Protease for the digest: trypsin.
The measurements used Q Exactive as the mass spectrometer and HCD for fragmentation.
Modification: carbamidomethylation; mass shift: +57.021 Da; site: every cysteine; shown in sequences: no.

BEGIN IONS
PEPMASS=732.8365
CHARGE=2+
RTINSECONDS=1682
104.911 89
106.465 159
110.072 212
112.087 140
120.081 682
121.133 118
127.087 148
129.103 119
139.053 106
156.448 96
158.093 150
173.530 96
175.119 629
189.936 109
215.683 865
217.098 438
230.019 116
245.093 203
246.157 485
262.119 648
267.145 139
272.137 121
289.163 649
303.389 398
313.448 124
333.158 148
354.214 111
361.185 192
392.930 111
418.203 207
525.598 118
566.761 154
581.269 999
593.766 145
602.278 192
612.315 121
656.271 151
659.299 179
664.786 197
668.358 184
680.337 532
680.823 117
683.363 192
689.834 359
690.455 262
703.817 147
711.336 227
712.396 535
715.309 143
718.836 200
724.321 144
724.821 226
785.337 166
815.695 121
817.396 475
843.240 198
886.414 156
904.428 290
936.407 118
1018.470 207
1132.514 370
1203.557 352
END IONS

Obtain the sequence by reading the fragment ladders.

The neutral mass of the precursor (m/z 732.8365, 2+) is 1463.658 Da.

Take water plus a proton (19.018) as the start and read the y series from the C-terminus:
y1 175.119: +156.101 = R
y2 289.163: +114.044 = N
y3 418.203: +129.040 = E
y4 581.269: +163.066 = Y
y5 680.337: +99.068 = V
y6 817.396: +137.059 = H
y7 904.428: +87.032 = S
y8 1018.470: +114.042 = N
y9 1132.514: +114.044 = N
y10 1203.557: +71.043 = A
Last y ion to MH+: 261.11 = possibly F + N

b series, read from the N-terminus, starting from a proton (1.007):
b2 262.119: +261.112 = possibly F + N
b3 333.158: +71.039 = A
b(n) 785.337: +452.179 = a stretch of undetermined residues

Partial sequence: (261.112 Da)ANNSHVYENR.

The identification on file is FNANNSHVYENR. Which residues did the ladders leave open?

FN accounts for the 261.112 gap (calc. 261.111).
The whole peptide comes to 1463.654 Da, against 1463.658 measured.

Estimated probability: 99%
Matched peaks:
581.269 y4
120.081 imm F
289.163 y2
262.119 b2
175.119 y1
680.337 y5
817.396 y6
1132.514 y9
1203.557 y10
904.428 y7
724.821 parent-NH3²⁺ M+1
110.072 imm H
418.203 y3
1018.470 y8
245.093 b2-NH3
602.278 y10²⁺
659.299 y11²⁺
785.337 b7
886.414 y7-H2O
566.761 y9²⁺
158.093 y1-NH3
333.158 b3
593.766 y10-NH3²⁺
724.321 parent-NH3²⁺
112.087 imm R-NH3
272.137 y2-NH3